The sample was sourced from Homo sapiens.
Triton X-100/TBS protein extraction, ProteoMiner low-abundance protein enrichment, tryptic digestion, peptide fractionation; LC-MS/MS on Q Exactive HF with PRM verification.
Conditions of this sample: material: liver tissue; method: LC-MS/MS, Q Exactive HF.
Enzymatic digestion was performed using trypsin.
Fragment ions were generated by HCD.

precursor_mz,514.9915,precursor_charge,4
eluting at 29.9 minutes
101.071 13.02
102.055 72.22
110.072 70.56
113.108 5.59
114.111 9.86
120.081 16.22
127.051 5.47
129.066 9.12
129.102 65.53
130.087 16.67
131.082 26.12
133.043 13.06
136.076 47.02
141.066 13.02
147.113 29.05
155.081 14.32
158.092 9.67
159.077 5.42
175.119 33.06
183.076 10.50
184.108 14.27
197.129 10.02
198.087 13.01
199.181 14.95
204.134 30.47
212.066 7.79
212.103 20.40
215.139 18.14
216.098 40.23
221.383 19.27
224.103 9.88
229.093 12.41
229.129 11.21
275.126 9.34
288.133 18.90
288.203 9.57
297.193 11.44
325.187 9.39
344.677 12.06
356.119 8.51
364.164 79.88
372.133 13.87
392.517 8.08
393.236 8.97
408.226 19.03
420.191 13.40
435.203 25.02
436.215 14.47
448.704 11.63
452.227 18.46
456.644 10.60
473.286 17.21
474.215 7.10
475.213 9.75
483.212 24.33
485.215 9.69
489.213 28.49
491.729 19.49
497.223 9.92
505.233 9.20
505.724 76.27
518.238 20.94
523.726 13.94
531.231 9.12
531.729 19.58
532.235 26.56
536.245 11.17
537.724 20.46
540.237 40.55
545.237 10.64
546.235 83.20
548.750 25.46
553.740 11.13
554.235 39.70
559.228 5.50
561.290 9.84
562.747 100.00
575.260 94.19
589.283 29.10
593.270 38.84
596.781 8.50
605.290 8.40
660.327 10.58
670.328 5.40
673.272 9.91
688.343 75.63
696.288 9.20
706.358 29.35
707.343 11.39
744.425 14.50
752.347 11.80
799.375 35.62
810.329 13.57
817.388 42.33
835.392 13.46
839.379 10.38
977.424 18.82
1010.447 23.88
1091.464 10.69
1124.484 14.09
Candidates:
#1 (ac)-TGVHHYSGNNIELGTAC(cam)GK (very likely)
Mods: acetylation on the N-terminus and carbamidomethylation on C17
Chemical formula: C86H133N27O30S
Precursor mass error: -3.1 ppm
Intensity explained: 44%
Bonds covered: 8 of 18
Protein match: Large ribosomal subunit protein eL30 (RPL30, P62888)
Position in protein: 69-87
Taxon: Homo sapiens
Precursor neutral mass: 2055.937 Da
Residues the ladder does not order: T1-I11
Marked peaks: 102.055 (Imm-E), 110.072 (Imm-H), 129.102 (y1-H2O), 130.087 (y1-NH3), 133.043 (Imm-C(cam)), 136.076 (Imm-Y), 147.113 (y1), 183.076 (b2-H2O), 204.134 (y2), 288.133 (y6-H2O++), 344.677 (y7-H2O++), 364.164 (y3), 435.203 (y4), 489.213 (b9-H2O++), 518.238 (y5-H2O), 536.245 (y5), 546.235 (b10-H2O++), 575.260 (y6-H2O), 593.270 (y6), 688.343 (y7-H2O), 706.358 (y7), 752.347 (b14-H2O++), 817.388 (y8-H2O), 835.392 (y8), 977.424 (b9-H2O), 1091.464 (b10-H2O)